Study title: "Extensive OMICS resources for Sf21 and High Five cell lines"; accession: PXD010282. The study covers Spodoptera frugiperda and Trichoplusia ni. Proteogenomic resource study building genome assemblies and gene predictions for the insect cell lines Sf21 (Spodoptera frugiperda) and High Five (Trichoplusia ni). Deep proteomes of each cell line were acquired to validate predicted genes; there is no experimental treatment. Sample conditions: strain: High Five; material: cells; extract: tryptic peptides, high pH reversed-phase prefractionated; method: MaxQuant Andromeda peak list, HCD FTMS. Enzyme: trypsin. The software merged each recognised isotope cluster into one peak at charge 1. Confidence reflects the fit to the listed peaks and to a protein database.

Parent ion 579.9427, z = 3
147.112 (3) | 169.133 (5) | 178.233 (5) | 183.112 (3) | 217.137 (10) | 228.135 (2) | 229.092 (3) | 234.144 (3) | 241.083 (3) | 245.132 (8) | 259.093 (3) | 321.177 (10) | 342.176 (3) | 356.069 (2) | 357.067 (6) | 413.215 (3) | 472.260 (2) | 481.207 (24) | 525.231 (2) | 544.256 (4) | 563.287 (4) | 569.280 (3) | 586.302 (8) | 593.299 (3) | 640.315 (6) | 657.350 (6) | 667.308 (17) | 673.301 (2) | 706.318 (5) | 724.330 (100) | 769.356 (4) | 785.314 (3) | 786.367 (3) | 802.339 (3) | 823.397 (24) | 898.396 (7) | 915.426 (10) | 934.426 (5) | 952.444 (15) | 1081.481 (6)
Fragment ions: 147.112 y(1) +K; 234.144 y(2) +S; 321.177 y(3) +S; 481.207 y(4) +C[+57.0215]; 667.308 y(6) +SV; 724.330 y(7) +G; 823.397 y(8) +V; 952.444 y(9) +E; 1081.481 y(10) +E; 245.132 b(2) +IM; 472.260 b(4) +LN; 586.302 b(5) +N; 915.426 b(8) +AEE; 706.318 y(7)-H2O; 934.426 y(9)-H2O; 569.280 b(5)-NH3; 640.315 b(6)-NH3; 769.356 b(7)-NH3; 898.396 b(8)-NH3; 217.137 a(2); 228.135 LN internal; 229.092 NN internal; 241.083 EE-H2O internal; 259.093 EE internal; 342.176 LNN internal; 413.215 LNNA internal
Best match: IMLNNAEEVGSVC[+57.0215]SSK
How sure: firm, 99%
Runners-up: none close
Mods: carbamidomethylation on C13 | Chemical formula: C70H120N20O27S2 | Theoretical neutral mass: 1736.8073 Da | Error: -0.6 ppm | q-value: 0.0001 | Order not shown by the fragments: I1-M2, L3-N4, S11-V12